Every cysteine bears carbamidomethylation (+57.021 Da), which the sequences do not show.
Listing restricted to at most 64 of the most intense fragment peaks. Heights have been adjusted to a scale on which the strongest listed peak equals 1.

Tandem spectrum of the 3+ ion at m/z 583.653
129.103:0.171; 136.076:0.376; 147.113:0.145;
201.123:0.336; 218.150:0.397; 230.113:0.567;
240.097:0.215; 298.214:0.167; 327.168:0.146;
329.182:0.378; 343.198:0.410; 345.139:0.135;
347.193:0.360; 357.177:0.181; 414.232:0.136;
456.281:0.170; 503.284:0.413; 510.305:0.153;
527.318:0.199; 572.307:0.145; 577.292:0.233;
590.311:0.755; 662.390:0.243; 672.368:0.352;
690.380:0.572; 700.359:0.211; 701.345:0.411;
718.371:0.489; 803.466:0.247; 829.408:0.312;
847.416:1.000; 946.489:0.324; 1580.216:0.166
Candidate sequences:
1. TQLIAYIVEQSGVEAK [high, 99%]
Modified residues: none
Elemental formula: C78H129N19O26
Bonds covered: 13 of 15
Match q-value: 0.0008
Neutral mass: 1747.937 Da
Residues whose order the peaks leave open: T1-Q2, G12-V13
Explained peaks: y8+ = 847.42; y6+ = 590.31; b6+ = 690.38; b2+ = 230.11; y7+ = 718.37; y5+ = 503.28; y7-NH3+ = 701.35; b3+ = 343.20; y2+ = 218.15; y3-H2O+ = 329.18; imm(Y) = 136.08; y3+ = 347.19; b6-H2O+ = 672.37; y2-NH3+ = 201.12; y9+ = 946.49; y8-H2O+ = 829.41; b7+ = 803.47; a6+ = 662.39; y7-H2O+ = 700.36; b5+ = 527.32; int(VEQ) = 357.18; y1-H2O+ = 129.10; b4+ = 456.28; int(LIA) = 298.21; y6-H2O+ = 572.31; y1+ = 147.11; int(EQS) = 345.14

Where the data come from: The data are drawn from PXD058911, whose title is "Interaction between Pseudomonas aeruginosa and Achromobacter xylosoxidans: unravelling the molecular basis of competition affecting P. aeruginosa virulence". The study's record names Pseudomonas aeruginosa and Achromobacter xylosoxidans. Protein digestion was performed with trypsin. The instrument in this experiment was Q Exactive HF.